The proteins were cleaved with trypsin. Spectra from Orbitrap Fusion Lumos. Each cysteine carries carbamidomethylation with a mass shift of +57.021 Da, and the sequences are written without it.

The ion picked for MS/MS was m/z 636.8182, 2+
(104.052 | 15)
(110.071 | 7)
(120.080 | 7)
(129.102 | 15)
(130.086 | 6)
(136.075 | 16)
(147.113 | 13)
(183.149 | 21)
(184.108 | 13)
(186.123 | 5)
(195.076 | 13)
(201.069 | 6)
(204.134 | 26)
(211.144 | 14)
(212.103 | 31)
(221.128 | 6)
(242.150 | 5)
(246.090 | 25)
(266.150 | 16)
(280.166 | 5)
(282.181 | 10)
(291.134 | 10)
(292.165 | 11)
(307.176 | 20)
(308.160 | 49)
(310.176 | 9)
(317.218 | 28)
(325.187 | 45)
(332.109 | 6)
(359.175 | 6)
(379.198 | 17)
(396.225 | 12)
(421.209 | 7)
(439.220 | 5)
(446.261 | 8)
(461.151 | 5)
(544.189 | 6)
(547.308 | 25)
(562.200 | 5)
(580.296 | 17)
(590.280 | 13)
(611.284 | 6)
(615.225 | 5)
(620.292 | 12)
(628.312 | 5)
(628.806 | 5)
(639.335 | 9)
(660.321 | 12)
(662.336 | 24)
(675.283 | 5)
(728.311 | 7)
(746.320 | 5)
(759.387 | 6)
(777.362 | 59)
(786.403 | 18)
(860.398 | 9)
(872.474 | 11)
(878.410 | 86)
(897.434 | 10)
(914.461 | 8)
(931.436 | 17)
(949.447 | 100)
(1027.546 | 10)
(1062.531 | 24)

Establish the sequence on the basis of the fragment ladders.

The precursor ion (m/z 636.8182, charge 2+) has a neutral mass of 1271.622 Da.

y ladder as read from the C-terminus, with water plus a proton (19.018) as the base:
y1 147.113: +128.095 = K
y2 310.176: +163.063 = Y
y3 439.220: +129.044 = E
y5 639.335: +200.115 = a gap, perhaps L/I + S, or T + V
y6 786.403: +147.068 = F
y7 914.461: +128.058 = Q
y8 1027.546: +113.085 = L/I
From the final y ion to the full peptide (MH+): 245.08 = a gap, perhaps M + N

b series, N-terminal end first, starting from the mass of a proton (1.007):
b2 246.090: +245.083 = a gap, perhaps M + N
b3 359.175: +113.085 = L/I

What the steps support is [gap 245.083]LQF[gap 200.115]EYK; they leave the rest open. Mass does not tell L from I, so L stands for either.

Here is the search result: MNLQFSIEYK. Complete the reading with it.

245.083 = MN (calculated 245.083)
200.115 = SI (calculated 200.116)
Total: 1271.622 Da calculated, 1271.622 Da from the precursor.

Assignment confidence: 99%
Fragment matches: {"147.113": "y1", "310.176": "y2", "439.220": "y3", "639.335": "y5", "786.403": "y6", "914.461": "y7", "1027.546": "y8", "246.090": "b2", "359.175": "b3", "129.102": "y1-H2O", "130.086": "y1-NH3", "292.165": "y2-H2O", "421.209": "y3-H2O", "897.434": "y7-NH3", "104.052": "imm M", "120.080": "imm F", "136.075": "imm Y"}